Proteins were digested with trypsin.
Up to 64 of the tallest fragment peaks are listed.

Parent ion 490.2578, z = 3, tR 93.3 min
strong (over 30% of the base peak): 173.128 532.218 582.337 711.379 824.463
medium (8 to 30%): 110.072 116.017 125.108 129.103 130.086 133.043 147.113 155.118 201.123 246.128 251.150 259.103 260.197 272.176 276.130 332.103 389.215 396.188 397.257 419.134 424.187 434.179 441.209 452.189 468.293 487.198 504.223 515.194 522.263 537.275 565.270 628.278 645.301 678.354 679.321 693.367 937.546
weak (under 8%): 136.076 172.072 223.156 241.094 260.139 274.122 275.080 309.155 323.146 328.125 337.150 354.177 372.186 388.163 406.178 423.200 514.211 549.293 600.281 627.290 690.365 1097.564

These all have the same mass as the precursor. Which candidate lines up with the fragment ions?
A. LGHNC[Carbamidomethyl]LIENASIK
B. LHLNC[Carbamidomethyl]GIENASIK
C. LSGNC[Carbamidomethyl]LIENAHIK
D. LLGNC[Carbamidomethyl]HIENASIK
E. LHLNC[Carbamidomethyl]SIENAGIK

Choose C, LSGNC[Carbamidomethyl]LIENAHIK. The number of matched b and y ions is 3 for A, 4 for B, 13 for C, 3 for D and 4 for E.

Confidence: very high, 99%
Interpreted peaks: Imm-H = 110.072; y1-H2O = 129.103; y1-NH3 = 130.086; Imm-C(cam) = 133.043; y1 = 147.113; internal GN = 172.072; a2 = 173.128; b2 = 201.123; internal HI-CO = 223.156; internal SGN-H2O = 241.094; internal C[Carbamidomethyl]L-CO = 246.128; internal HI = 251.150; internal SGN = 259.103; y2 = 260.197; internal C[Carbamidomethyl]L = 274.122; internal NC[Carbamidomethyl] = 275.080; internal NAH = 323.146; internal GNC[Carbamidomethyl] = 332.103; b4-H2O = 354.177; b4 = 372.186; internal NC[Carbamidomethyl]L = 388.163; y3 = 397.257; internal SGNC[Carbamidomethyl] = 419.134; internal ENAH = 452.189; y4 = 468.293; a5 = 504.223; b5-H2O = 514.211; b5-NH3 = 515.194; b5 = 532.218; y9 2+ = 549.293; y5 = 582.337; b6-H2O = 627.290; b6-NH3 = 628.278; b6 = 645.301; y6-H2O = 693.367; y6 = 711.379; y7 = 824.463; y8 = 937.546